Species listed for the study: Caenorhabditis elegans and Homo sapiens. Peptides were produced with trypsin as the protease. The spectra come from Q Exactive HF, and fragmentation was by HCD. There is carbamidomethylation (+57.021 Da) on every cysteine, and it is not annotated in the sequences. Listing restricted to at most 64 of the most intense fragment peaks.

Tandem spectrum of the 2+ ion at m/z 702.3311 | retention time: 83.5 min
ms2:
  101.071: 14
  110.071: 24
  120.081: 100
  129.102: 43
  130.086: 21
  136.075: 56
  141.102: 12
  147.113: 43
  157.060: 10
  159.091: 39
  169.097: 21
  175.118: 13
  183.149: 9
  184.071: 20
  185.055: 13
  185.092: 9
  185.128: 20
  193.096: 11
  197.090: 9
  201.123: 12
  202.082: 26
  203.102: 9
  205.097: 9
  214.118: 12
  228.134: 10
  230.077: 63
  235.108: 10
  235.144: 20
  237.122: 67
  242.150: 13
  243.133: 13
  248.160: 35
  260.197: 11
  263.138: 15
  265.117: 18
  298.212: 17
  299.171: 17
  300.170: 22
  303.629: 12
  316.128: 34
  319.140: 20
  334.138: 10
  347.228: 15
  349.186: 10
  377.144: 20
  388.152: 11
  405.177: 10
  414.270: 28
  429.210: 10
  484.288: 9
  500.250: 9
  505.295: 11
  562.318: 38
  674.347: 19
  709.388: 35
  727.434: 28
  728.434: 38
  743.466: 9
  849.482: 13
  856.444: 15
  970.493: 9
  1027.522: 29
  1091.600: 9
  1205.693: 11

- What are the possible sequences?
  1) NDFGNFFGSAVTK - 0.99

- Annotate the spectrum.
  {"147.113": "y(1)", "248.160": "y(2)", "347.228": "y(3)", "505.295": "y(5)", "562.318": "y(6)", "709.388": "y(7)", "970.493": "y(9)", "1027.522": "y(10)", "230.077": "b(2)", "377.144": "b(3)", "129.102": "y(1)-18", "130.086": "y(1)-17", "202.082": "a(2)", "319.140": "internal-FGN", "120.081": "F immonium"}

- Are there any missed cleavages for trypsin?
  None present.

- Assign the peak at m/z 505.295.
  You are looking at y(5) at m/z 505.295, which corresponds to the last 5 residues (SAVTK), charge 1+.

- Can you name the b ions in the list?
  b2 and b3.